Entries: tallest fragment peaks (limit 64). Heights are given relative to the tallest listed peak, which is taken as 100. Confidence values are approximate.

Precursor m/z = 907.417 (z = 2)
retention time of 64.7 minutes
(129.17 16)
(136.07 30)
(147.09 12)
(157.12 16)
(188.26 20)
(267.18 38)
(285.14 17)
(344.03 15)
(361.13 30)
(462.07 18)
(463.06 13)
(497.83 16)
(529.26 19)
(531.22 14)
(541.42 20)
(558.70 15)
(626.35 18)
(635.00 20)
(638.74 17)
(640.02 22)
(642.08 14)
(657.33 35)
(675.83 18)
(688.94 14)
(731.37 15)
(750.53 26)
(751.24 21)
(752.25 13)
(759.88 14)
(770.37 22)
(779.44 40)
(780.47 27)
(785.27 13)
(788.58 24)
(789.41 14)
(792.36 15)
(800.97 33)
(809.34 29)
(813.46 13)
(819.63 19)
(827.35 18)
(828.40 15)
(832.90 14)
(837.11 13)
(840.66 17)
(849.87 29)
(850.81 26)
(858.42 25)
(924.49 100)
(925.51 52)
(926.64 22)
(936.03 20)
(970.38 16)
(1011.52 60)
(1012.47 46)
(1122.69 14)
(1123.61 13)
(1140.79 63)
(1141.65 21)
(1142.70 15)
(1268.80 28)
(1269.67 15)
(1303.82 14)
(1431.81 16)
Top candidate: NT[+79.9663]SYQESPGLQERPK 85%; alternatively NTS[+79.9663]YQESPGLQERPK 15%
Molecular formula: C73H117N22O30P
Intensity explained: 43%
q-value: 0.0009
Protein: Chaotic nuclear migration protein 67 (CNM67, P53865)
Location: 83-97
Taxon: Saccharomyces cerevisiae
Order not fixed by the main ion series: N1-T2, E12-P14
Ions assigned (top candidate): 147.09 y1 +K, 529.26 y4 +ERP, 657.33 y5 +Q, 770.37 y6 +L, 827.35 y7 +G, 924.49 y8 +P, 1011.52 y9 +S, 1140.79 y10 +E, 635.00 y11(2+) +Q, 1431.81 y12 +Y, 759.88 y13(2+) +S, 129.17 y1-H2O, 285.14 b3-H3PO4, 792.36 b7-H3PO4, 970.38 b8-NH3, 785.27 b6-H2O or b14-H3PO4(2+), 858.42 precursor-H3PO4(2+), 136.07 imm(Y), 925.51 y8+i, 1012.47 y9+i, 1141.65 y10+i

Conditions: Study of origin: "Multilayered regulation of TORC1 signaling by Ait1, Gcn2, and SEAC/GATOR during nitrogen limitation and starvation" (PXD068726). The material is from Saccharomyces cerevisiae. Peptides were generated by digestion with trypsin. Mass spectrometer used: Orbitrap Fusion Lumos. Fragment tolerance: 0.5 m/z.